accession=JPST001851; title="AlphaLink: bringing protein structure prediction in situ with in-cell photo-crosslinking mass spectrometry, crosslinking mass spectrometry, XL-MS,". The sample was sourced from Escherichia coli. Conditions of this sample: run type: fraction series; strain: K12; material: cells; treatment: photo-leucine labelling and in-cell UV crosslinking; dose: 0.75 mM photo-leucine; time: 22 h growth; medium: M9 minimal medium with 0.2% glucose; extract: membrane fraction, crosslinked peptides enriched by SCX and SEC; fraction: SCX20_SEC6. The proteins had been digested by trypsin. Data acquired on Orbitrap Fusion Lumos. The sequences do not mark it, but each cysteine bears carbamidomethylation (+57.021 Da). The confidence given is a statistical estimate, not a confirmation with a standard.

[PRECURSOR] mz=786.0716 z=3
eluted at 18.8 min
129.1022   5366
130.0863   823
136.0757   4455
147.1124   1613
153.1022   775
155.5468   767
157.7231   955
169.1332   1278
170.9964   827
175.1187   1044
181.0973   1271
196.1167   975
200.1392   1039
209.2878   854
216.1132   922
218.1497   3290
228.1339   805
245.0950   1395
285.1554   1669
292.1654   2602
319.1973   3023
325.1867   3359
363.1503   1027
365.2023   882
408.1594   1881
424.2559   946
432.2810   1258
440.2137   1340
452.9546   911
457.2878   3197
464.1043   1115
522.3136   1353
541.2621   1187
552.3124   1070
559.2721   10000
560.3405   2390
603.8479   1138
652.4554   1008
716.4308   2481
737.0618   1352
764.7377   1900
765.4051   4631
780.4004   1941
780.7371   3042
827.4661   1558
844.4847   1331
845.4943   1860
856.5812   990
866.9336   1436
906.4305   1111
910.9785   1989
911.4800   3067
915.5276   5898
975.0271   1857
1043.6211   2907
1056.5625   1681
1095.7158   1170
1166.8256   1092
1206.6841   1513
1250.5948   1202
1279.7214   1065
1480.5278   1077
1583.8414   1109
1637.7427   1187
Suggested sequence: M[Oxidation]PYKGSVENGAYKAQGVQLTAK
Certainty: confident
Mods: oxidation on M1 | Formula: C103H166N28O33S | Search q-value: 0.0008 | From protein: Outer membrane protein A (ompA, P0A911) | Location: 82-103 | Protein's organism: Escherichia coli
Identified fragments:
129.1022  y1-H2O
130.0863  y1-NH3
136.0757  imm. Y
147.1124  y1
181.0973  b2-CH4SO
200.1392  y2-H2O
218.1497  y2
245.0950  b2
285.1554  QGV internal
319.1973  y3
408.1594  b3
432.2810  y4
522.3136  y10 2+
560.3405  y5
603.8479  y11 2+
716.4308  y7
737.0618  y21 3+
764.7377  p-CH4SO 3+
780.4004  p-NH3 3+
780.7371  p-NH3 3+ M+1
827.4661  y8-NH3
844.4847  y8
910.9785  y18 2+
911.4800  y18 2+ M+1
915.5276  y9
975.0271  y19 2+
1043.6211  y10
1056.5625  y20 2+
1206.6841  y11